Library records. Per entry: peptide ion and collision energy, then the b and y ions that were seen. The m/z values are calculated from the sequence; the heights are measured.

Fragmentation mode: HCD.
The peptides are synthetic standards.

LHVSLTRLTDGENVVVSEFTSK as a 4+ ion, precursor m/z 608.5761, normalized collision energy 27
(896.472 25.1%) (y8+)
(817.947 6.6%) (b15++)
(797.404 59.1%) (y7+)
(768.412 50.7%) (b14++)
(718.878 100.0%) (b13++)
(698.336 40.9%) (y6+)
(661.857 26.0%) (b12++)
(611.304 6.8%) (y5+)
(597.336 7.6%) (b11++)
(568.825 4.4%) (b10++)
(555.295 1.4%) (y10++)
(512.611 2.0%) (b14+++)
(511.311 3.8%) (b9++)
(482.261 7.1%) (y4+)
(479.588 3.0%) (b13+++)
(448.740 3.2%) (y8++)
(437.251 1.6%) (b4+)
(399.206 8.1%) (y7++)
(350.219 8.4%) (b3+)
(335.193 4.4%) (y3+)
(326.195 3.3%) (b6++)
(251.150 49.7%) (b2+)
(234.145 3.1%) (y2+)
(147.113 6.4%) (y1+)

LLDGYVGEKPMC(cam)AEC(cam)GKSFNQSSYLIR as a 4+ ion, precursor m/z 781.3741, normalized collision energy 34
(1688.806 4.3%) (y14+)
(1559.763 11.2%) (y13+)
(1399.733 16.4%) (y12+)
(1342.711 8.1%) (y11+)
(1281.101 7.9%) (y22++)
(1231.567 26.0%) (y21++)
(1214.616 86.3%) (y10+)
(1203.056 5.3%) (y20++)
(1138.535 18.5%) (y19++)
(1127.584 37.9%) (y9+)
(1074.487 92.1%) (y18++)
(1025.961 10.7%) (y17++)
(998.452 3.4%) (b18++)
(980.516 46.6%) (y8+)
(966.107 29.5%) (y25+++)
(960.441 32.5%) (y16++)
(927.765 12.4%) (y24+++)
(908.757 6.7%) (y23+++)
(880.425 13.5%) (y15++)
(866.473 35.1%) (y7+)
(854.403 19.1%) (y22+++)
(844.907 8.7%) (y14++)
(821.380 19.5%) (y21+++)
(802.373 5.8%) (y20+++)
(780.385 22.4%) (y13++)
(759.359 13.9%) (y19+++)
(738.414 59.1%) (y6+)
(716.661 8.3%) (y18+++)
(700.370 12.2%) (y12++)
(671.859 9.4%) (y11++)
(661.356 3.8%) (b6+)
(651.382 30.9%) (y5+)
(564.350 17.6%) (y4+)
(562.287 6.4%) (b5+)
(401.287 23.7%) (y3+)
(399.224 11.5%) (b4+)
(342.202 33.4%) (b3+)
(288.203 20.7%) (y2+)
(227.175 100.0%) (b2+)
(175.119 65.0%) (y1+)

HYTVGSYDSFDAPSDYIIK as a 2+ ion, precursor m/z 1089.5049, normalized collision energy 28
(1343.554 51.6%) (b12+)
(1272.517 20.8%) (b11+)
(923.389 20.5%) (b8+)
(906.493 64.6%) (y8+)
(835.456 59.7%) (y7+)
(628.314 29.4%) (y11++)
(558.267 10.4%) (b5+)
(536.344 19.8%) (y4+)
(501.246 10.2%) (b4+)
(402.177 12.9%) (b3+)
(301.130 100.0%) (b2+)
(260.197 20.2%) (y2+)
(147.113 11.1%) (y1+)

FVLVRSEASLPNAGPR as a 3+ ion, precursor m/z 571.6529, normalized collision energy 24
(1102.625 16.8%) (b10+)
(989.541 14.6%) (b9+)
(902.509 2.4%) (b8+)
(882.479 1.4%) (y9+)
(831.472 1.3%) (b7+)
(811.442 3.0%) (y8+)
(783.442 7.0%) (y15++)
(733.907 100.0%) (y14++)
(724.410 2.3%) (y7+)
(692.883 0.8%) (b13++)
(677.365 12.5%) (y13++)
(657.364 0.8%) (b12++)
(627.831 3.4%) (y12++)
(615.398 0.7%) (b5+)
(611.326 78.0%) (y6+)
(600.343 0.5%) (b11++)
(551.816 3.5%) (b10++)
(549.781 0.7%) (y11++)
(514.273 6.3%) (y5+)
(506.265 0.3%) (y10++)
(495.274 6.1%) (b9++)
(459.297 0.4%) (b4+)
(451.758 2.1%) (b8++)
(441.743 0.5%) (y9++)
(416.240 1.0%) (b7++)
(400.230 3.6%) (y4+)
(362.709 3.9%) (y7++)
(360.228 2.6%) (b3+)
(329.193 3.3%) (y3+)
(308.202 0.4%) (b5++)
(306.167 61.7%) (y6++)
(272.172 0.6%) (y2+)
(247.144 21.0%) (b2+)
(175.119 0.4%) (y1+)

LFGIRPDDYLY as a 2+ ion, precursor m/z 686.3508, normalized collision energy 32
(1258.610 4.3%) (y10+)
(1190.620 25.7%) (b10+)
(1111.542 26.0%) (y9+)
(1077.536 96.7%) (b9+)
(1054.520 1.8%) (y8+)
(941.436 6.2%) (y7+)
(914.473 100.0%) (b8+)
(799.446 8.4%) (b7+)
(587.366 8.4%) (b5+)
(539.272 7.8%) (b9++)
(458.229 1.9%) (y3+)
(457.740 4.5%) (b8++)
(318.181 4.4%) (b3+)
(295.165 16.9%) (y2+)
(261.160 8.8%) (b2+)
(182.081 43.0%) (y1+)

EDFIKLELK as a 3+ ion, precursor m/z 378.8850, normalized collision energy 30
(743.503 9.2%) (y6+)
(630.419 79.6%) (y5+)
(502.324 100.0%) (y4+)
(445.789 22.8%) (y7++)
(389.239 24.9%) (y3+)
(372.255 29.6%) (y6++)
(315.713 27.6%) (y5++)
(260.197 66.2%) (y2+)
(147.113 76.2%) (y1+)

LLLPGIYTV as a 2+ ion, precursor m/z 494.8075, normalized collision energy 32
(762.440 11.5%) (y7+)
(649.356 21.9%) (y6+)
(607.418 25.9%) (b6+)
(494.334 37.2%) (b5+)
(382.197 8.9%) (y3+)
(340.259 10.5%) (b3+)
(227.175 100.0%) (b2+)
(219.134 66.8%) (y2+)
(118.086 37.4%) (y1+)

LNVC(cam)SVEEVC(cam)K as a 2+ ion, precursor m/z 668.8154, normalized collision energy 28
(1223.539 5.4%) (y10+)
(1190.518 0.6%) (b10+)
(1109.497 35.2%) (y9+)
(1030.487 0.9%) (b9+)
(1010.428 62.1%) (y8+)
(931.419 1.3%) (b8+)
(850.398 51.2%) (y7+)
(802.376 0.8%) (b7+)
(763.365 14.1%) (y6+)
(673.334 1.2%) (b6+)
(664.297 20.8%) (y5+)
(612.273 3.5%) (y10++)
(574.265 1.7%) (b5+)
(555.252 14.0%) (y9++)
(535.254 11.5%) (y4+)
(505.718 8.4%) (y8++)
(487.233 4.3%) (b4+)
(406.212 10.6%) (y3+)
(327.203 30.4%) (b3+)
(307.143 22.3%) (y2+)
(228.134 100.0%) (b2+)
(147.113 5.4%) (y1+)

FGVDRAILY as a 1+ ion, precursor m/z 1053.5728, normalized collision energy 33
(872.499 50.9%) (b8+)
(849.483 3.2%) (y7+)
(759.415 26.4%) (b7+)
(750.414 5.2%) (y6+)
(646.331 16.5%) (b6+)
(635.388 100.0%) (y5+)
(575.294 54.7%) (b5+)
(419.193 10.5%) (b4+)
(304.166 4.7%) (b3+)
(205.097 4.5%) (b2+)

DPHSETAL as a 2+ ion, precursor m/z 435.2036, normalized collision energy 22
(738.305 90.1%) (b7+)
(667.268 34.4%) (b6+)
(657.320 1.2%) (y6+)
(566.221 9.4%) (b5+)
(437.178 5.0%) (b4+)
(369.656 23.8%) (b7++)
(350.146 2.9%) (b3+)
(334.138 4.3%) (b6++)
(304.187 1.6%) (y3+)
(213.087 1.5%) (b2+)
(203.139 25.3%) (y2+)
(132.102 100.0%) (y1+)

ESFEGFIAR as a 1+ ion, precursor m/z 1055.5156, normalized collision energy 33
(926.473 46.4%) (y8+)
(697.283 18.7%) (b6+)
(692.373 9.9%) (y6+)
(563.330 100.0%) (y5+)
(550.214 24.8%) (b5+)
(493.193 8.0%) (b4+)
(246.156 14.0%) (y2+)
(175.119 73.6%) (y1+)

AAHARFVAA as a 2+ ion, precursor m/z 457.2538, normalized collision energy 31
(842.463 7.7%) (y8+)
(824.453 4.8%) (b8+)
(771.426 36.9%) (y7+)
(753.415 16.2%) (b7+)
(654.347 19.0%) (b6+)
(634.367 95.1%) (y6+)
(563.330 19.7%) (y5+)
(507.279 11.0%) (b5+)
(421.735 12.7%) (y8++)
(412.730 14.3%) (b8++)
(386.217 100.0%) (y7++)
(377.211 36.7%) (b7++)
(327.677 35.8%) (b6++)
(280.140 22.6%) (b3+)
(254.143 23.2%) (b5++)
(161.092 23.6%) (y2+)
(143.081 9.7%) (b2+)

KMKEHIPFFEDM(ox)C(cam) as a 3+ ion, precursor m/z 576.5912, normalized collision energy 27
(1011.544 1.6%) (b8+)
(961.343 8.8%) (y7+)
(775.363 59.2%) (b12++)
(767.423 32.3%) (b6+)
(717.222 2.7%) (y5+)
(701.845 43.5%) (b11++)
(654.339 5.9%) (b5+)
(644.331 13.4%) (b10++)
(579.810 10.3%) (b9++)
(506.276 8.6%) (b8++)
(441.111 5.3%) (y3+)
(432.742 3.6%) (b7++)
(384.215 51.4%) (b6++)
(327.673 2.2%) (b5++)
(326.084 11.5%) (y2+)
(260.143 1.9%) (b2+)
(179.048 100.0%) (y1+)

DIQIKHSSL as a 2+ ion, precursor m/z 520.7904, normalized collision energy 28
(909.479 4.6%) (b8+)
(822.447 17.7%) (b7+)
(812.462 92.8%) (y7+)
(735.415 6.4%) (b6+)
(684.404 100.0%) (y6+)
(598.356 1.2%) (b5+)
(571.320 84.0%) (y5+)
(470.261 15.8%) (b4+)
(463.277 55.7%) (y8++)
(455.243 45.1%) (b8++)
(443.225 51.1%) (y4+)
(411.727 34.4%) (b7++)
(406.735 89.4%) (y7++)
(368.211 12.4%) (b6++)
(357.177 84.5%) (b3+)
(342.706 1.5%) (y6++)
(306.166 12.0%) (y3+)
(229.118 71.0%) (b2+)
(219.134 29.7%) (y2+)
(132.102 9.7%) (y1+)
(110.071 1.9%) (immonium H)